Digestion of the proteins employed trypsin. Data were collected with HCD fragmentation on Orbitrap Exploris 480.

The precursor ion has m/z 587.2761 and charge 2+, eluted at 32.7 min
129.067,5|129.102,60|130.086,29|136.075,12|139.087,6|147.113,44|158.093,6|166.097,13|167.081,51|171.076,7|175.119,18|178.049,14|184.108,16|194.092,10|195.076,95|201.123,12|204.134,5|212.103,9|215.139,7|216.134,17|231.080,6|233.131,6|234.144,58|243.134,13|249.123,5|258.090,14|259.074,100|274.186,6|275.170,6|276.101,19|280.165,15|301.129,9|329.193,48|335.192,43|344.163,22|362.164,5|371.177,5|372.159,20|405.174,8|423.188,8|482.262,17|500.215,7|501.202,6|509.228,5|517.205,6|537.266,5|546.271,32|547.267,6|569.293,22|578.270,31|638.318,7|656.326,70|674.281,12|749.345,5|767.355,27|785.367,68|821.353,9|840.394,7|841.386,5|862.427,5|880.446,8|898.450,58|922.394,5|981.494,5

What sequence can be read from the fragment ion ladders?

Precursor neutral mass is 1172.538 Da (m/z 587.2761, charge state 2+).

The y series is read from the C-terminus and starts from water plus a proton (19.018):
y1 147.113: +128.095 = K
y2 234.144: +87.031 = S
y3 335.192: +101.048 = T
y4 482.262: +147.070 = F
y5 569.293: +87.031 = S
y6 656.326: +87.033 = S
y7 785.367: +129.041 = E
y8 898.450: +113.083 = L/I
From the final y ion to the whole peptide (MH+): 275.09 = possibly M(+15.99) + Q (order not shown)

These steps get as far as [275.09]LESSFTSK, leaving the gaps open. L = Leu or Ile.

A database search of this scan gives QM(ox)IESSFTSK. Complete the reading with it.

275.09: QM(ox), 275.094 by calculation
Peptide mass: 1172.538 Da (calculated).

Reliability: 99%
Ion assignments:
y1-H2O: 129.102
y1-NH3: 130.086
y1: 147.113
b2-CH4SO: 212.103
internal IE-CO: 215.139
y2-H2O: 216.134
y2: 234.144
internal IE: 243.134
internal FT: 249.123
b2-H2O: 258.090
b2-NH3: 259.074
b2: 276.101
y3: 335.192
b3-H2O: 371.177
b3-NH3: 372.159
internal SSFT: 423.188
y4: 482.262
b4-H2O: 500.215
b4-NH3: 501.202
y5: 569.293
precursor-H2O²⁺: 578.270
y6-H2O: 638.318
y6: 656.326
b6-H2O: 674.281
y7-H2O: 767.355
y7: 785.367
b7-H2O: 821.353
y8-H2O: 880.446
y8: 898.450
b8-H2O: 922.394
y9-CH4SO: 981.494